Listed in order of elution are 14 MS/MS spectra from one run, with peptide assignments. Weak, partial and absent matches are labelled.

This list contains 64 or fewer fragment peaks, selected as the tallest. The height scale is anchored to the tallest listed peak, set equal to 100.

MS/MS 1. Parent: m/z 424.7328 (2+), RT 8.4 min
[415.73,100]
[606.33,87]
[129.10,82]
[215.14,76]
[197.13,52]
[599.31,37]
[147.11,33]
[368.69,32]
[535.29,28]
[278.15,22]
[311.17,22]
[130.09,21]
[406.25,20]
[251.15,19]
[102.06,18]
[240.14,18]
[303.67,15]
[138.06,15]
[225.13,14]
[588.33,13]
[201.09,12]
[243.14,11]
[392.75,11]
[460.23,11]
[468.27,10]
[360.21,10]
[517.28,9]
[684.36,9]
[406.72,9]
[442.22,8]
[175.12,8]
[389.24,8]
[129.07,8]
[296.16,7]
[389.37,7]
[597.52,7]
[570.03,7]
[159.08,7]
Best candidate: ELAEKMK
P(correct): 0.98
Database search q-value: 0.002
Labelled peaks: [(147.11, "y1"), (278.15, "y2"), (406.25, "y3"), (535.29, "y4"), (606.33, "y5"), (303.67, "y5(2+)"), (360.21, "y6(2+)"), (243.14, "b2"), (129.10, "y1-H2O"), (130.09, "y1-NH3"), (517.28, "y4-H2O"), (225.13, "b2-H2O"), (296.16, "b3-H2O"), (102.06, "a1"), (215.14, "a2"), (415.73, "prec-H2O(2+)"), (201.09, "internal AE"), (460.23, "internal AEKM")]

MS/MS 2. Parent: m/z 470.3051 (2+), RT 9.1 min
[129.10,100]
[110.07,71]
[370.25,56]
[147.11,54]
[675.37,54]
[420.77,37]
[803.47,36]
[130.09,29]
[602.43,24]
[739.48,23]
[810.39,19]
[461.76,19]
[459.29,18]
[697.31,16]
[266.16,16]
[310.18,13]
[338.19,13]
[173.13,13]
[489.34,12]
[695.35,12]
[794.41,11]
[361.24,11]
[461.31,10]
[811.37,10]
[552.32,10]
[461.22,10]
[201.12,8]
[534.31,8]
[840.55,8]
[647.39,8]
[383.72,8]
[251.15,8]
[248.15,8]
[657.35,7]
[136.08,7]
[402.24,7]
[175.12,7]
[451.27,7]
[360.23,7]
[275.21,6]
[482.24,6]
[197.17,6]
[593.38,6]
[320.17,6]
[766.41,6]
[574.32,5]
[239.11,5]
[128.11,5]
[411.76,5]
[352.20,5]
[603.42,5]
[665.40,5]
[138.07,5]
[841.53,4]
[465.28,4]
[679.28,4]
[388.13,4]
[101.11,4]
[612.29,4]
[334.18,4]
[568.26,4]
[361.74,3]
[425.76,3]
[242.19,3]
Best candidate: no confident match

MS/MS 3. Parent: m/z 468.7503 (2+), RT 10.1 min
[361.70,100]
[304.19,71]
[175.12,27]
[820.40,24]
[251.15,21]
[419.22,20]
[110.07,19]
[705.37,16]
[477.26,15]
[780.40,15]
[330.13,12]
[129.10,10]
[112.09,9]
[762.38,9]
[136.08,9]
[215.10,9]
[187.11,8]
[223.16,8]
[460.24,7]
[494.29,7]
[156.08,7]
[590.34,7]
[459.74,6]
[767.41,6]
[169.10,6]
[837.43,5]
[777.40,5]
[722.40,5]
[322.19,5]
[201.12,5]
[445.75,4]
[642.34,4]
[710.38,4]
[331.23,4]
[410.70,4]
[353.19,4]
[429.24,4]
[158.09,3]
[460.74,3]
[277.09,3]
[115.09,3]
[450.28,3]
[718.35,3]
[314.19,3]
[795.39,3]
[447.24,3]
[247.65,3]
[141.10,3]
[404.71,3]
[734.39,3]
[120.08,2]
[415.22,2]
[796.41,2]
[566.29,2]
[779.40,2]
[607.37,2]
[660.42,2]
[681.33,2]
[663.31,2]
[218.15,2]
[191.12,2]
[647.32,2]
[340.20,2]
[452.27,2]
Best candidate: VDDLRYR
P(correct): 0.35
Labelled peaks: [(175.12, "y1"), (494.29, "y3"), (607.37, "y4"), (304.19, "y4(2+)"), (722.40, "y5"), (361.70, "y5(2+)"), (837.43, "y6"), (419.22, "y6(2+)"), (215.10, "b2"), (330.13, "b3"), (762.38, "b6"), (158.09, "y1-NH3"), (477.26, "y3-NH3"), (590.34, "y4-NH3"), (705.37, "y5-NH3"), (353.19, "y5-NH3(2+)"), (820.40, "y6-NH3"), (410.70, "y6-NH3(2+)"), (187.11, "a2"), (734.39, "a6"), (459.74, "prec-H2O(2+)"), (112.09, "R-NH3 immonium"), (136.08, "Y immonium")]

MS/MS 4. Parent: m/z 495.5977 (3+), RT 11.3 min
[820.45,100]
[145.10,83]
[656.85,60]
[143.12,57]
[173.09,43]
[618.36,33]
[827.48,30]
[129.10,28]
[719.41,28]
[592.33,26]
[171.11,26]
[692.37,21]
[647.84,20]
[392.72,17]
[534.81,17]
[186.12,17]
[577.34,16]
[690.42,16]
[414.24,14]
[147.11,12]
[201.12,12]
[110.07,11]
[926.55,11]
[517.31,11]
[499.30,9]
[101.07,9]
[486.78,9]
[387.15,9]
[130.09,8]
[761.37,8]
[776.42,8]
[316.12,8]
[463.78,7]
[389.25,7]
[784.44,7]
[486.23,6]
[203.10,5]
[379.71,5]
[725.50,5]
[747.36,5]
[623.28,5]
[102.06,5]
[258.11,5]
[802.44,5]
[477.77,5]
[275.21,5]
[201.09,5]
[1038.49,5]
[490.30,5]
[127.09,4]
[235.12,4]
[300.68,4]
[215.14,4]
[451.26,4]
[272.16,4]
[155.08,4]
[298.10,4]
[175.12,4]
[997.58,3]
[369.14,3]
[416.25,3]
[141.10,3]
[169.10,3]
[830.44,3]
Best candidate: unidentified
Some peaks fit a peptide that may have been co-isolated: AVTTTQTLR, charge 2, m/z 495.78; its peaks: b2 171.11, y1 175.12, b3 272.16, y3 389.25, y4 517.31, y5 618.36, y6 719.41, y7 820.45

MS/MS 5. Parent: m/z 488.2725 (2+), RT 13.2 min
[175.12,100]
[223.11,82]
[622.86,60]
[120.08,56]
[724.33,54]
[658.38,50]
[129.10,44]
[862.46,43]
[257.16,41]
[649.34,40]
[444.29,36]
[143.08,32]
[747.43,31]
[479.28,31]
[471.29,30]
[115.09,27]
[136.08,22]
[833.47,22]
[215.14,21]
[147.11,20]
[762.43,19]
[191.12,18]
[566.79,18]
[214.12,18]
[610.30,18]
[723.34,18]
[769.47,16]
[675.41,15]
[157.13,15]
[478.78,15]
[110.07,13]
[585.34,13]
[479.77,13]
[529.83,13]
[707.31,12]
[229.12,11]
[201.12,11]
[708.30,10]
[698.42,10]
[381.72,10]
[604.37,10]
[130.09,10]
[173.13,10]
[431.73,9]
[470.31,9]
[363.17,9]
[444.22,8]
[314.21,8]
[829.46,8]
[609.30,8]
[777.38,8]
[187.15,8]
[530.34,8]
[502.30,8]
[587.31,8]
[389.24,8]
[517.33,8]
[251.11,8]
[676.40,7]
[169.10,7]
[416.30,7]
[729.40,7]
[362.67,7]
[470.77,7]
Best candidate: no confident match

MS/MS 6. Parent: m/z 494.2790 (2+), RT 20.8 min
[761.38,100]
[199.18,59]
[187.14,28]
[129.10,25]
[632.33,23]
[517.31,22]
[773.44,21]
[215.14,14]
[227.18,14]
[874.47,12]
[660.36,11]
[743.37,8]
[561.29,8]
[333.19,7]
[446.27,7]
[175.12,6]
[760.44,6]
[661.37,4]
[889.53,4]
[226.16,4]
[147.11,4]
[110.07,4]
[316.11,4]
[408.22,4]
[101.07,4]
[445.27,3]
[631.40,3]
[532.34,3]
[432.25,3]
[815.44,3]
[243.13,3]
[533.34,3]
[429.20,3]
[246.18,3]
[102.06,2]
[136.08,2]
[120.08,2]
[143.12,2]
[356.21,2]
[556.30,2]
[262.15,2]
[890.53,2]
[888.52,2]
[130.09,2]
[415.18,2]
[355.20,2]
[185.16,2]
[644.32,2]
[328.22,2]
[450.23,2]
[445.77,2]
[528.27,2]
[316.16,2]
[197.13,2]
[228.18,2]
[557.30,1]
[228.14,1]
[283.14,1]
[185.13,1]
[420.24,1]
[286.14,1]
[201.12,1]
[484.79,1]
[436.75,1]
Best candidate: LIEDALASR
P(correct): 0.99
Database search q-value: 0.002 | Protein: DNA recombination protein RmuC (SAMN02745219_02356, A0A1M6IJX5) | Residues: 338-346
Labelled peaks: [(175.12, "y1"), (262.15, "y2"), (333.19, "y3"), (446.27, "y4"), (517.31, "y5"), (761.38, "y7"), (874.47, "y8"), (227.18, "b2"), (316.16, "y3-NH3"), (743.37, "y7-H2O"), (199.18, "a2"), (328.22, "a3"), (185.13, "internal AL"), (215.14, "internal IE-CO"), (243.13, "internal IE"), (316.11, "internal EDA"), (429.20, "internal IEDA"), (102.06, "E immonium")]

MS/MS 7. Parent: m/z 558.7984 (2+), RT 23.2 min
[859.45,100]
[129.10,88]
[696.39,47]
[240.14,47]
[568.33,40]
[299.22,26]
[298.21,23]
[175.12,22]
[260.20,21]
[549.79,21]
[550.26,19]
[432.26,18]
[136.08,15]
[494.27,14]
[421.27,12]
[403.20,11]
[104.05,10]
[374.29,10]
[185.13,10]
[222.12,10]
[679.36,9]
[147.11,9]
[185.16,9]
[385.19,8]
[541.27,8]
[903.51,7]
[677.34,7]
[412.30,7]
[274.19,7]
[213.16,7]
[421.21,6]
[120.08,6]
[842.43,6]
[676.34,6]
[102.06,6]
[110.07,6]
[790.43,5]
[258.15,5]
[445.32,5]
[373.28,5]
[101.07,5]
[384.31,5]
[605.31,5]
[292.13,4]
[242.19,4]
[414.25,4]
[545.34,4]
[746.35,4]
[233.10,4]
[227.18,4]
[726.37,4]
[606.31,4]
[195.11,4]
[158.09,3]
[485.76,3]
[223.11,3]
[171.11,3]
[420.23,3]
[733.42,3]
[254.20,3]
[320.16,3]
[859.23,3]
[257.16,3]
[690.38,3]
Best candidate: EKYQFFVR
P(correct): 0.95
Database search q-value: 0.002
Labelled peaks: [(175.12, "y1"), (274.19, "y2"), (568.33, "y4"), (696.39, "y5"), (859.45, "y6"), (494.27, "y7(2+)"), (258.15, "b2"), (421.21, "b3"), (158.09, "y1-NH3"), (257.16, "y2-NH3"), (679.36, "y5-NH3"), (842.43, "y6-NH3"), (485.76, "y7-NH3(2+)"), (240.14, "b2-H2O"), (403.20, "b3-H2O"), (102.06, "a1"), (549.79, "prec-H2O(2+)"), (292.13, "internal YQ"), (420.23, "internal KYQ"), (101.07, "Q immonium"), (120.08, "F immonium"), (136.08, "Y immonium")]

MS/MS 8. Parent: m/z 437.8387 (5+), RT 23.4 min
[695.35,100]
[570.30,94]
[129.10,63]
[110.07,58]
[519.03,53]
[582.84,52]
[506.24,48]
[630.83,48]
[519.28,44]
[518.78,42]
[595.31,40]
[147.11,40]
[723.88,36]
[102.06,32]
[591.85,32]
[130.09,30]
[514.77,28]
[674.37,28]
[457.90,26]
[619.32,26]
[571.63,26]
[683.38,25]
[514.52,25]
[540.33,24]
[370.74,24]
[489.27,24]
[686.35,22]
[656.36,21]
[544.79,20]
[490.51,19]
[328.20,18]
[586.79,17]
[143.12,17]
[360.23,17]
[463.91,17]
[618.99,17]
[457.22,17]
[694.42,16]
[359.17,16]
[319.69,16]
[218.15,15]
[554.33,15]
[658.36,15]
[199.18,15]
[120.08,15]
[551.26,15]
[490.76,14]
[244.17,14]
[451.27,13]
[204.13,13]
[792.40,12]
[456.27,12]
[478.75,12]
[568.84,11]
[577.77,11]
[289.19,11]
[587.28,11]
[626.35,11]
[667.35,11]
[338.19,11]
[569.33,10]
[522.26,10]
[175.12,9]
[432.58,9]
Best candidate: ILRENGIEAYK[+42.0106]VMHEAAAK
P(correct): 0.95
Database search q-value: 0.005 | Protein: Succinate--CoA ligase [ADP-forming] subunit beta (sucC, A0A1M6BK30) | Residues: 344-362
Labelled peaks: [(147.11, "y1"), (218.15, "y2"), (289.19, "y3"), (360.23, "y4"), (489.27, "y5"), (595.31, "y10(2+)"), (630.83, "y11(2+)"), (695.35, "y12(2+)"), (463.91, "y12(3+)"), (683.38, "b6"), (129.10, "y1-H2O"), (130.09, "y1-NH3"), (686.35, "y12-H2O(2+)"), (656.36, "b11-H2O(2+)"), (199.18, "a2"), (457.22, "internal RENG"), (102.06, "E immonium"), (110.07, "H immonium"), (143.12, "K(ac) immonium")]

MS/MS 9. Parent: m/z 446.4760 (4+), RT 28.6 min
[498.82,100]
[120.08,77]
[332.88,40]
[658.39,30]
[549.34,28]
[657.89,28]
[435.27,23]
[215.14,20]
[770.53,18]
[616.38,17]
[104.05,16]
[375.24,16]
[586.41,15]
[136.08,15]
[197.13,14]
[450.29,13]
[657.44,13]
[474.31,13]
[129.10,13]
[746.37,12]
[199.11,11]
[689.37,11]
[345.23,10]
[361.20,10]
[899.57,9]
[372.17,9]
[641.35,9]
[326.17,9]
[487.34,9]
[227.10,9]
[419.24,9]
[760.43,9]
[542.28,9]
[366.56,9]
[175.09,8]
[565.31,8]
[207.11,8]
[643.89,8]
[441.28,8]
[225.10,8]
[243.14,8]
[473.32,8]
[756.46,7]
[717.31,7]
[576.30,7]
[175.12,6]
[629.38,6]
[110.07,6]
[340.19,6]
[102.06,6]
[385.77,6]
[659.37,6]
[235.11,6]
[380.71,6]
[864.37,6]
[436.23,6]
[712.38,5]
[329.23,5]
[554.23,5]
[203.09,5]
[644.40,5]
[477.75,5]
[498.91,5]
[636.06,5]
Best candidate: FSHVINMNQFFRDK
P(correct): 0.65
Labelled peaks: [(565.31, "y4"), (712.38, "y5"), (477.75, "y7(2+)"), (235.11, "b2"), (372.17, "b3"), (129.10, "y1-H2O"), (207.11, "a2"), (104.05, "M immonium"), (110.07, "H immonium"), (120.08, "F immonium")]
Probably mixed in: ELTPELALKLGR, charge 3, m/z 447.27; its peaks: y1 175.12, b2 243.14, y3 345.23, y4 473.32, y5 586.41, y6 657.44, y7 770.53, y8 899.57

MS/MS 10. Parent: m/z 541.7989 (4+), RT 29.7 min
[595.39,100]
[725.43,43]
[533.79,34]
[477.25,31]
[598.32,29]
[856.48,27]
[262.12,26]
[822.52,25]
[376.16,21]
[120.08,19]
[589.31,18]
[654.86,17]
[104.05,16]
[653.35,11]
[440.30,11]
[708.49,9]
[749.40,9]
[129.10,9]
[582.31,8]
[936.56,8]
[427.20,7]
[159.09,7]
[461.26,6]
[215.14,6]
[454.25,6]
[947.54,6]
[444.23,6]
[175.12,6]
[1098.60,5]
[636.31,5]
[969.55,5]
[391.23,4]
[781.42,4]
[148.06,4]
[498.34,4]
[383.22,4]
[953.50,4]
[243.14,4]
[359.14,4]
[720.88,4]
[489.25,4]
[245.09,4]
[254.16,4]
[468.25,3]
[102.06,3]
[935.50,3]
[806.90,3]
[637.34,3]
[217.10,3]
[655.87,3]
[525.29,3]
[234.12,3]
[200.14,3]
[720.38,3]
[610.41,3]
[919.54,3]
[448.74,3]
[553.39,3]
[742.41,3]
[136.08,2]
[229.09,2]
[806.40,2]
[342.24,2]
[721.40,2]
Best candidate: unassigned

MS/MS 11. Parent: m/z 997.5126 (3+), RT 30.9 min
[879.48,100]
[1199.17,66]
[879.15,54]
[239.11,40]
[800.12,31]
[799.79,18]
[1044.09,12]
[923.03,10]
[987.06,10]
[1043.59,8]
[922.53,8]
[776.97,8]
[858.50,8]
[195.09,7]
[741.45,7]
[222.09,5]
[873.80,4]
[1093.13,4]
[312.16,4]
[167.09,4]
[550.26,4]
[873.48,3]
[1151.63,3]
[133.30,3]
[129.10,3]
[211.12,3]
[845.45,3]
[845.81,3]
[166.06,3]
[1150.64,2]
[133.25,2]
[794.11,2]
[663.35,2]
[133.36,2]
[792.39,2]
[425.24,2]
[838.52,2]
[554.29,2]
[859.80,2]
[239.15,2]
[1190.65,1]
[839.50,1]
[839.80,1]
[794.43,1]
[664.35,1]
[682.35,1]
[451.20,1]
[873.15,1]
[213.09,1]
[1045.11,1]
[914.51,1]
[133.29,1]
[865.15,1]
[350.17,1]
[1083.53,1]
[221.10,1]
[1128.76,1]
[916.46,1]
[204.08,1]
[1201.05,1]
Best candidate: no confident match

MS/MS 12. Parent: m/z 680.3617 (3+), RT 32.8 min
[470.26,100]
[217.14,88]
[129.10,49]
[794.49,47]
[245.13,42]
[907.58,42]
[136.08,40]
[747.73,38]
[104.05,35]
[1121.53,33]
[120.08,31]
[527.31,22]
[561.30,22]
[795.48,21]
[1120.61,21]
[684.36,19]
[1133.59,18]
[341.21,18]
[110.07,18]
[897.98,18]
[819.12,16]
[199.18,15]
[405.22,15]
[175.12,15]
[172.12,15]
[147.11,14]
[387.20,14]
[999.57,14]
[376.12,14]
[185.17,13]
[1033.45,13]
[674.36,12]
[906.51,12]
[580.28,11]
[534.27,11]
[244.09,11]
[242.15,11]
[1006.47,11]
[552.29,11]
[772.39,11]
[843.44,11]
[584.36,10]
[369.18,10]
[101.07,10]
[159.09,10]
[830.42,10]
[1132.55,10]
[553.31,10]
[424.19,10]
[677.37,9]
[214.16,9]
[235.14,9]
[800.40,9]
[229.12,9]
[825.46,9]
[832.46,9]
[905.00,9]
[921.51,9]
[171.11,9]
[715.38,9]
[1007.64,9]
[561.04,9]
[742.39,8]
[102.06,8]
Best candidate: MLMEDLGNEVILPPRPSK
P(correct): 0.90
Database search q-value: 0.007 | Protein: Predicted nucleotide-binding protein, sugar kinase/HSP70/actin superfamily (SAMN02745219_03171, A0A1M6LKE8) | Residues: 18-35
Labelled peaks: [(147.11, "y1"), (584.36, "y5"), (341.21, "y6(2+)"), (794.49, "y7"), (907.58, "y8"), (832.46, "y15(2+)"), (897.98, "y16(2+)"), (245.13, "b2"), (1033.45, "b9"), (129.10, "y1-H2O"), (235.14, "y4-H2O(2+)"), (217.14, "a2"), (674.36, "prec-H2O(3+)"), (376.12, "internal MED"), (102.06, "E immonium"), (104.05, "M immonium")]

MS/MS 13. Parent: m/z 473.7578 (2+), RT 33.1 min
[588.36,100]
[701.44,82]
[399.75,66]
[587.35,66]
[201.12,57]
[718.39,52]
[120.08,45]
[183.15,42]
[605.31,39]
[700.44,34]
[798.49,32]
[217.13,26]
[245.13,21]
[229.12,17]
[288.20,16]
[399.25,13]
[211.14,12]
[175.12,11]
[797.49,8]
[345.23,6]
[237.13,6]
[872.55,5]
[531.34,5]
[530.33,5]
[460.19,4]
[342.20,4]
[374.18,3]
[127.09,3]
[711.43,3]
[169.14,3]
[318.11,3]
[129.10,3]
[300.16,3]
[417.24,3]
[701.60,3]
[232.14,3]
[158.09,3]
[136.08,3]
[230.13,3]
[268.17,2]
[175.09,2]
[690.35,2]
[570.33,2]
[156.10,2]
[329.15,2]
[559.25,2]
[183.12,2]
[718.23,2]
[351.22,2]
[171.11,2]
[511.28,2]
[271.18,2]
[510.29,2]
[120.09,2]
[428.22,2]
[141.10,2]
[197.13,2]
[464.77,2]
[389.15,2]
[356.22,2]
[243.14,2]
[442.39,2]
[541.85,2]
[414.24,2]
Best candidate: DILMELGR
P(correct): 0.60
Labelled peaks: [(175.12, "y1"), (232.14, "y2"), (345.23, "y3"), (605.31, "y5"), (718.39, "y6"), (229.12, "b2"), (342.20, "b3"), (158.09, "y1-NH3"), (201.12, "a2"), (300.16, "internal ELG"), (374.18, "internal LME")]
Probably mixed in: FPIGLELR, charge 2, m/z 472.78; its peaks: b2 245.13, y2 288.20, y3 417.24, y4 530.33, y5 587.35, y6 700.44, y7 797.49

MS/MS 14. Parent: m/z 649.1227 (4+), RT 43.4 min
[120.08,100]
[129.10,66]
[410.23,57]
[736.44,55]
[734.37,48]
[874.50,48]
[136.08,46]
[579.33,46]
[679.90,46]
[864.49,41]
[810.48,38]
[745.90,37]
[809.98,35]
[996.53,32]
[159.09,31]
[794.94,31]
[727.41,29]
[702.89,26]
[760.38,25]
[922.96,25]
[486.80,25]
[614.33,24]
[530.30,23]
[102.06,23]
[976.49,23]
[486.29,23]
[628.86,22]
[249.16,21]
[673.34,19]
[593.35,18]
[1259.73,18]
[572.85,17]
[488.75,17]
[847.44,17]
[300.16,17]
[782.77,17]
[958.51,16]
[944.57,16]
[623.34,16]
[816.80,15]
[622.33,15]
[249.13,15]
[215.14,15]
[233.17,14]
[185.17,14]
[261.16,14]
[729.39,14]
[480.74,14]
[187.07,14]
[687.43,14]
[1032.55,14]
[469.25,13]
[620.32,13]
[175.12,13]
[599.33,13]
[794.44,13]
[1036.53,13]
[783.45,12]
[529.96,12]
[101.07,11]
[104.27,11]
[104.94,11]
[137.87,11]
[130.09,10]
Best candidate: no reliable match

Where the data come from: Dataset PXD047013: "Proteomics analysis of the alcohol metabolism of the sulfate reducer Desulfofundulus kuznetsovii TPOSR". The sample analysed here came from Desulfofundulus sp. TPOSR. Protein cleavage by trypsin. Fragmentation: HCD; instrument: Orbitrap Exploris 480.